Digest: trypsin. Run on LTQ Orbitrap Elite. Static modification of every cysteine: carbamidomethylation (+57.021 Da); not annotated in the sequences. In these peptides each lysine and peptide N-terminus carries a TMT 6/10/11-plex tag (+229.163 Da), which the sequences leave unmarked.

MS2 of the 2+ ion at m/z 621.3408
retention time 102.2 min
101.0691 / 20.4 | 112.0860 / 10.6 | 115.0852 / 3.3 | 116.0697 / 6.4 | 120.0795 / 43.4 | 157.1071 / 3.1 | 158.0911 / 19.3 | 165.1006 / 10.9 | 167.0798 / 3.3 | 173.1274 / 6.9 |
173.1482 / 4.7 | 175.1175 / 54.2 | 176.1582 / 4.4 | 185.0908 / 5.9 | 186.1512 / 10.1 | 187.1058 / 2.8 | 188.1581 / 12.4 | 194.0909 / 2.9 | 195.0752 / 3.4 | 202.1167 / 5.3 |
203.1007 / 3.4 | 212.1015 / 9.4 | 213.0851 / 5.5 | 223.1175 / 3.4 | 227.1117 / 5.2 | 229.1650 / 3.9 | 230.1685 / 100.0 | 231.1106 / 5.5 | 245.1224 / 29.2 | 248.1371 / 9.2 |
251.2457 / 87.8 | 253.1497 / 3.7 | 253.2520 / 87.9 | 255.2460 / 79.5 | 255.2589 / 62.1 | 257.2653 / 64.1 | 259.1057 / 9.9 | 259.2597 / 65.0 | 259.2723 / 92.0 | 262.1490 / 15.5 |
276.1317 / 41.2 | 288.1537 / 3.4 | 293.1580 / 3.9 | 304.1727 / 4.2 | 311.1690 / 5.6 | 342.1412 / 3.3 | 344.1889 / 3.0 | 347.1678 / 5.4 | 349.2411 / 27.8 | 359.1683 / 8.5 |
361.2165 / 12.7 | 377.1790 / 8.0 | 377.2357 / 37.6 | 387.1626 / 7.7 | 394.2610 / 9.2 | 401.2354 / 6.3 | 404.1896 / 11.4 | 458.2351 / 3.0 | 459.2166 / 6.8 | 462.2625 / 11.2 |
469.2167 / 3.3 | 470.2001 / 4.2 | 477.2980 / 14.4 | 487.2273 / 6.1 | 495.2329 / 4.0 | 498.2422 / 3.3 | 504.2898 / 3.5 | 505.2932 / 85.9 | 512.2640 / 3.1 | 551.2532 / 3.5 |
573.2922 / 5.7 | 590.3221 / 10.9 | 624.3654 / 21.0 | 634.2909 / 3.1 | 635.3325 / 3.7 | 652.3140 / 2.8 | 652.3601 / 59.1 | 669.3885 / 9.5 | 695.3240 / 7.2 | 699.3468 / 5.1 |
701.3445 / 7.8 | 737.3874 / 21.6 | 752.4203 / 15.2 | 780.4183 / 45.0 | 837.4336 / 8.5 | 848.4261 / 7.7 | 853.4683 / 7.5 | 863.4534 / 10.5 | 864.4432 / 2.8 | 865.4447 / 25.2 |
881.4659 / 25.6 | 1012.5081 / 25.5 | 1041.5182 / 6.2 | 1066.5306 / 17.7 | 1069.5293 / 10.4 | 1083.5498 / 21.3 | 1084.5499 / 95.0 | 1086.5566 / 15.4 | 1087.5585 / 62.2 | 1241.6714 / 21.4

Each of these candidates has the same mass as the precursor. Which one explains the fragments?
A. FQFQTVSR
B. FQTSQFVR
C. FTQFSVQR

FQFQTVSR, option A. Matches (b and y ions) = 12 for A, 5 for B and 3 for C.

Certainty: 0.99
Fragment annotation: 175.1175 y1+; 262.1490 y2+; 361.2165 y3+; 462.2625 y4+; 590.3221 y5+; 737.3874 y6+; 865.4447 y7+; 377.2357 b1+; 505.2932 b2+; 652.3601 b3+; 780.4183 b4+; 881.4659 b5+; 157.1071 y1-H2O+; 158.0911 y1-NH3+; 245.1224 y2-NH3+; 344.1889 y3-NH3+; 573.2922 y5-NH3+; 848.4261 y7-NH3+; 635.3325 b3-NH3+; 863.4534 b5-H2O+; 864.4432 b5-NH3+; 349.2411 a1+; 477.2980 a2+; 624.3654 a3+; 752.4203 a4+; 853.4683 a5+; 1241.6714 p+; 288.1537 int. TVS; 359.1683 int. FQT-H2O; 377.1790 int. FQT; 404.1896 int. QFQ; 101.0691 Q immonium; 112.0860 R-NH3 immonium; 120.0795 F immonium; 230.1685 whole tag